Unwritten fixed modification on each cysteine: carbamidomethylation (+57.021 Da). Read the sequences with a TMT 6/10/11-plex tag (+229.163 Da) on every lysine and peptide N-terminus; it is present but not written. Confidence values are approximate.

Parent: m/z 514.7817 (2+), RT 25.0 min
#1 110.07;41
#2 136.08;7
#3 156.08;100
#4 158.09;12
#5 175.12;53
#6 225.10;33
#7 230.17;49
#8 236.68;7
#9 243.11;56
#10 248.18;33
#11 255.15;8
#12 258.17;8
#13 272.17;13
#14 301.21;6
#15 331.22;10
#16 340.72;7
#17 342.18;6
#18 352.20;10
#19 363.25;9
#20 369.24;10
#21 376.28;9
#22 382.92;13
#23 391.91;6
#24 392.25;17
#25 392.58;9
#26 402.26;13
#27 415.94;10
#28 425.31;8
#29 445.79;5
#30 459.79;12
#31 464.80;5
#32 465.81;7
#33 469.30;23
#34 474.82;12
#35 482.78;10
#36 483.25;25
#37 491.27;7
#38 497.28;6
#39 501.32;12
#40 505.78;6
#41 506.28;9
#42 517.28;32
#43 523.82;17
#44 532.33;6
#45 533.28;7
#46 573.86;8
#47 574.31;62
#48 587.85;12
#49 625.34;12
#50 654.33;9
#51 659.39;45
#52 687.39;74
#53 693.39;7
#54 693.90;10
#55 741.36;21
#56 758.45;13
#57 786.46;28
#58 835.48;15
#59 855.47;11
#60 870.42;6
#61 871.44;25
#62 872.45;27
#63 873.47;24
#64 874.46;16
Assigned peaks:
* 175.12 = y1 +R
* 625.34 = y5
* 491.27 = b3 +SSS
* 654.33 = b4 +Y
* 741.36 = b5 +S
* 158.09 = y1-NH3
* 505.78 = p-H2O^2
* 506.28 = p-NH3^2
* 136.08 = Y immonium
* 230.17 = whole tag
Best hit: SSSYSIR
Certainty: 90%
Mods: only the fixed ones; Calculated mass: 1027.5501 Da; Precursor mass error: -1.2 ppm; Share of listed intensity explained: 15%; Cleavages seen: 5 of 6; Protein: Zinc finger protein 318 (Znf318, Q99PP2); Organism: Mus musculus; Residues whose order the peaks leave open: S1-S2

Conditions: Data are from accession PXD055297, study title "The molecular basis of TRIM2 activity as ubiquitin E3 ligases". Organisms in this study: Homo sapiens and Mus musculus. Conditions of this sample: method: TMT isobaric labelling, high pH reversed-phase fractionation, nanoLC-MS/MS DDA; fraction: fraction 7. For digestion, trypsin was used. Fragmentation method: HCD.